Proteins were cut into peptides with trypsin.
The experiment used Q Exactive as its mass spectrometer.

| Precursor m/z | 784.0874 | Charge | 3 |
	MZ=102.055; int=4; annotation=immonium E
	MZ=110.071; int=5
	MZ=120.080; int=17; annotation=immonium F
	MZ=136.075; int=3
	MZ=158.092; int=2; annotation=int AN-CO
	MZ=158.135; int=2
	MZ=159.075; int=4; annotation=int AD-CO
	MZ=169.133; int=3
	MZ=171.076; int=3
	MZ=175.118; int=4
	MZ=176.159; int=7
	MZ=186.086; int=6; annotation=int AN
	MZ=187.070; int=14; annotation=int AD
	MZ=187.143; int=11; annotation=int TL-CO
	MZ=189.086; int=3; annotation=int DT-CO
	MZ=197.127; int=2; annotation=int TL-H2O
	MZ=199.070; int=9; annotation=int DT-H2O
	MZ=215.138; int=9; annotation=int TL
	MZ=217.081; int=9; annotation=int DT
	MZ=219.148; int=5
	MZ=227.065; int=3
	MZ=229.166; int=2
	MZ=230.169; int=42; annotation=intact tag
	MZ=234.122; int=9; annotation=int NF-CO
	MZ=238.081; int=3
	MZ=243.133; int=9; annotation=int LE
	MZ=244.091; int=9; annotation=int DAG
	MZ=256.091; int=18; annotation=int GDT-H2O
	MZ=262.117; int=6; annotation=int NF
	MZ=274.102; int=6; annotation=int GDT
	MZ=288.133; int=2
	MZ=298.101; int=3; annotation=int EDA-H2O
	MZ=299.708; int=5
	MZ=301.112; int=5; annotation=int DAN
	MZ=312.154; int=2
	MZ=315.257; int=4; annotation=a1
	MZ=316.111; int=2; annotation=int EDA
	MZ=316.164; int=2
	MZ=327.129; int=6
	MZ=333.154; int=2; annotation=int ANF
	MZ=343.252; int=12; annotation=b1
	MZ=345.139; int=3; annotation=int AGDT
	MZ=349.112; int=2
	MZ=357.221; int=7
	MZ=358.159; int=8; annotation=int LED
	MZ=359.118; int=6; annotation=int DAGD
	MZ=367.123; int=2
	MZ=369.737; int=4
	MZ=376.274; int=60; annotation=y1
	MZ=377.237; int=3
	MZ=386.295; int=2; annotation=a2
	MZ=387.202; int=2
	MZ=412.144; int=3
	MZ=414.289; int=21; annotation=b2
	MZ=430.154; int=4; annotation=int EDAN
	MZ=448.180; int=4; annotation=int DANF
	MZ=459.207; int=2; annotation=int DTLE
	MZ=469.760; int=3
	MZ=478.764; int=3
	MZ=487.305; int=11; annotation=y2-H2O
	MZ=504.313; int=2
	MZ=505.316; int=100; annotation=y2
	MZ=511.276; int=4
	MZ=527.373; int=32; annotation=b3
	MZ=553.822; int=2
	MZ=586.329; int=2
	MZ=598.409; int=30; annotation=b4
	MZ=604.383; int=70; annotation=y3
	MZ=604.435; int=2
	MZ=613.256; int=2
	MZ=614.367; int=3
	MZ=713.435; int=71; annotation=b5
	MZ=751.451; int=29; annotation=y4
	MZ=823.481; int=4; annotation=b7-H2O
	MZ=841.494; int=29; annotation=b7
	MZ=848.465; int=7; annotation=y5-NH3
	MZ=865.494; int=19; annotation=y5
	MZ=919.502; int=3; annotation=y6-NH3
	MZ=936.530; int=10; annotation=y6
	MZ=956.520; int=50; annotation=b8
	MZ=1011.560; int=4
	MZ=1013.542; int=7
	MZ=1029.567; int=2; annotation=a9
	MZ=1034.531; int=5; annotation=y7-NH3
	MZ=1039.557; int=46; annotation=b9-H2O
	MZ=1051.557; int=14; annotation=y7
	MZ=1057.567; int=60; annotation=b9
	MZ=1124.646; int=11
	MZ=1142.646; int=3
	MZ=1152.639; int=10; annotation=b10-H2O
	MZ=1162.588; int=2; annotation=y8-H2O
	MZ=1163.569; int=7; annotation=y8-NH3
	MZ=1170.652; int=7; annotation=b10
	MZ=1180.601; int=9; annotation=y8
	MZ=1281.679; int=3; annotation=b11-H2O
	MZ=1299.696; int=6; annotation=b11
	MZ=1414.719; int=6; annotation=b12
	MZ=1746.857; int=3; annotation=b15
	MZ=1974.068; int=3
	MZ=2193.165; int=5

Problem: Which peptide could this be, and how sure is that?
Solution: [TMT6plex]-LALADAGDTLEDANFVEK[TMT6plex]
Probability: 0.99
Not ruled out: n/a

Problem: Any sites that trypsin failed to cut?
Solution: It has none.

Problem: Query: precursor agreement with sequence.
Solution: Theoretical m/z 784.0896; mass error -2.8 ppm.

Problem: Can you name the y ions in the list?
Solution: y1, y2, y3, y4, y5, y6, y7 and y8.